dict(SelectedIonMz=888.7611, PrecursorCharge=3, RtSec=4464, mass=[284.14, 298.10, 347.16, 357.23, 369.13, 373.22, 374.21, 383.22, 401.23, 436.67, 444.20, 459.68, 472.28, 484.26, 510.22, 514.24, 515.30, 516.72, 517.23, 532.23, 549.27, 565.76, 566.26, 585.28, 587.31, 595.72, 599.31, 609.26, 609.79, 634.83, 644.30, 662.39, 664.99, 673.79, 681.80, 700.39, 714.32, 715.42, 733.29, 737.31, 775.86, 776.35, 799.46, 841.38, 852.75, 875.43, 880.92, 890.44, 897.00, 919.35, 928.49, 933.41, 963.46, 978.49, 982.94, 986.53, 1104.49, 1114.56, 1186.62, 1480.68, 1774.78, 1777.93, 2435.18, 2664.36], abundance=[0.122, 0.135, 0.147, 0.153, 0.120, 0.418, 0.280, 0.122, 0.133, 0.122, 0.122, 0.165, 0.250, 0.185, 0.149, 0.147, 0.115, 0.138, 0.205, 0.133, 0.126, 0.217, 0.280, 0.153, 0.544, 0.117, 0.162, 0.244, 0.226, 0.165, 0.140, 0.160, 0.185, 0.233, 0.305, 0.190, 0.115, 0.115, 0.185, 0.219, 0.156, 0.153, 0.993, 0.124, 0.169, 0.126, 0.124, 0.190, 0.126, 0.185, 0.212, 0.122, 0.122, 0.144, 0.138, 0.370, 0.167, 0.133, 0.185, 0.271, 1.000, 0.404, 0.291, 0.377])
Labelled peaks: 373.22 = y3 +PTR | 472.28 = y4 +V | 587.31 = y5 +D | 700.39 = y6 +L | 799.46 = y7 +V | 928.49 = y8 +E | 1114.56 = y10 +EG | 484.26 = y9-H2O++ | 549.27 = y10-NH3++
Peptide call: LQC(+57.02)NSEGELVSYVAEGEVLDVPTR (confidence 90%)
Mods: carbamidomethylation on C3
Molecular formula: C113H182N30O42S
Theoretical neutral mass: 2663.2749 Da
Precursor error: -5.0 ppm
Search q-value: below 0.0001
Precursor neutral mass: 2663.261 Da
Residues the ladder does not order: L1-A14, E15-G16, P22-R24

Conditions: The enzyme used for digestion was trypsin.